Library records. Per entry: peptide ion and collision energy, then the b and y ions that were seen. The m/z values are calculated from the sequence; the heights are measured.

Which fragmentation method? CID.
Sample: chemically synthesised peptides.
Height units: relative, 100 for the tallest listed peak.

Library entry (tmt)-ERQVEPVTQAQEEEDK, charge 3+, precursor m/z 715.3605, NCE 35
258.16	5	b2^2+
262.14	13	y2
322.19	5	b3^2+
359.21	5	b1
371.72	9	b4^2+
389.17	1	y6^2+
391.18	7	y3
436.25	55	b5^2+
484.77	22	b6^2+
515.31	6	b2
520.22	37	y4
534.31	30	b7^2+
539.24	2	y9^2+
584.83	19	b8^2+
588.77	6	y10^2+
637.30	10	y11^2+
643.37	6	b3
649.27	65	y5
684.38	54	b10^2+
701.82	8	y12^2+
742.44	6	b4
748.41	52	b11^2+
777.33	7	y6
812.93	69	b12^2+
815.38	3	y14^2+
848.36	21	y7
871.48	29	b5
877.45	61	b13^2+
893.43	7	y15^2+
941.97	87	b14^2+
968.54	2	b6
976.42	6	y8
999.48	100	b15^2+
1067.60	13	b7
1077.47	15	y9
1168.65	2	b8
1273.59	20	y11
1296.71	1	b9
1367.75	3	b10

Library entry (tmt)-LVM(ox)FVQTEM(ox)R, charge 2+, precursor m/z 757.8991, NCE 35
322.15	25	y2
343.25	50	b1
442.32	50	b2
680.30	25	y5
736.43	50	b4
835.49	50	b5
963.55	25	b6
1073.48	25	y8
1172.54	50	y9
1193.64	100	b8

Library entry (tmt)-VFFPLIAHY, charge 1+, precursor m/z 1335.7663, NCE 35
476.31	10	b2
503.26	3	y4
623.38	43	b3
713.40	25	y6
720.43	5	b4
833.51	42	b5
860.47	15	y7
946.60	86	b6
1007.53	17	y8
1017.63	100	b7
1154.69	90	b8

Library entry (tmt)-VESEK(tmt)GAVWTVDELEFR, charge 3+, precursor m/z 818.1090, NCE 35
322.19	32	y2
329.24	4	b1
458.28	8	b2
516.31	12	b5^2+
545.31	20	b3
564.31	16	y4
580.34	44	b7^2+
629.87	92	b8^2+
647.33	8	y10^2+
674.36	16	b4
693.36	48	y5
711.36	8	y12^2+
722.91	36	b9^2+
773.44	32	b10^2+
808.38	32	y6
822.97	12	b11^2+
880.49	100	b12^2+
889.99	28	y13^2+
907.45	12	y7
945.01	52	b13^2+
998.02	16	y15^2+
1001.55	8	b14^2+
1008.50	16	y8
1031.61	8	b5
1066.07	48	b15^2+
1139.60	16	b16^2+
1194.58	24	y9
1293.65	8	y10